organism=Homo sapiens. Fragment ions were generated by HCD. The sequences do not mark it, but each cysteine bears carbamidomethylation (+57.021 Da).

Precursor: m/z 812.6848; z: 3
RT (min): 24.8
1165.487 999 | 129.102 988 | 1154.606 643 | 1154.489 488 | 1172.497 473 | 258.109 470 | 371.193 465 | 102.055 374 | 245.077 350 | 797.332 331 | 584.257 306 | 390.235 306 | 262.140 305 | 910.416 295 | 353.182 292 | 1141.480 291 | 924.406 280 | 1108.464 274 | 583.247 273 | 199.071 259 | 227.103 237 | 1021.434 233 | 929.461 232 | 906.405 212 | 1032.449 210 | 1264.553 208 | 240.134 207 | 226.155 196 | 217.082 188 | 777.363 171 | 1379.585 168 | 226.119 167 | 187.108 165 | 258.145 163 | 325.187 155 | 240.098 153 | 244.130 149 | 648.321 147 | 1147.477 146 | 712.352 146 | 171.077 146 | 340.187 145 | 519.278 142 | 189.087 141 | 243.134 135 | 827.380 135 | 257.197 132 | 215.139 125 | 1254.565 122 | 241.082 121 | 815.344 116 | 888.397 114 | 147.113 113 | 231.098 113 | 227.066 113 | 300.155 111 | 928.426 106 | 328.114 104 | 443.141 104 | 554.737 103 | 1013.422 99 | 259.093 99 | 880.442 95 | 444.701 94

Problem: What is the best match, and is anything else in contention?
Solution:
#1 ESEDKPEIEDVGSDEEEEKKD, probability 0.99

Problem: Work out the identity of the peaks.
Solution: y(2) at 262.140, y(3) at 390.235, y(4) at 519.278, y(5) at 648.321, y(6) at 777.363, y(7) at 906.405, y(8) at 1021.434, y(9) at 1108.464, y(9)²⁺ at 554.737, y(10) at 1165.487, y(10)²⁺ at 583.247, y(11) at 1264.553, y(12) at 1379.585, y(16)²⁺ at 924.406, b(2) at 217.082, b(7) at 815.344, b(8) at 928.426, b(10) at 1172.497, y(2)-H2O at 244.130, y(3)-NH3²⁺ at 187.108, y(7)-H2O at 888.397, y(7)-H2O²⁺ at 444.701, y(10)-H2O at 1147.477, b(2)-H2O at 199.071, b(3)-H2O at 328.114, b(4)-H2O at 443.141, b(7)-H2O at 797.332, b(8)-H2O at 910.416, b(10)-H2O at 1154.489, a(1) at 102.055, a(2) at 189.087, int EI-CO at 215.139, int KP at 226.155, int ED-H2O at 227.066, int PE at 227.103, int EE-CO at 231.098, int EK-H2O at 240.134, int EE-H2O at 241.082, int EI at 243.134, int ED at 245.077, int KK at 257.197, int EK at 258.145, int EE at 259.093, int PEI at 340.187, int PEIED at 584.257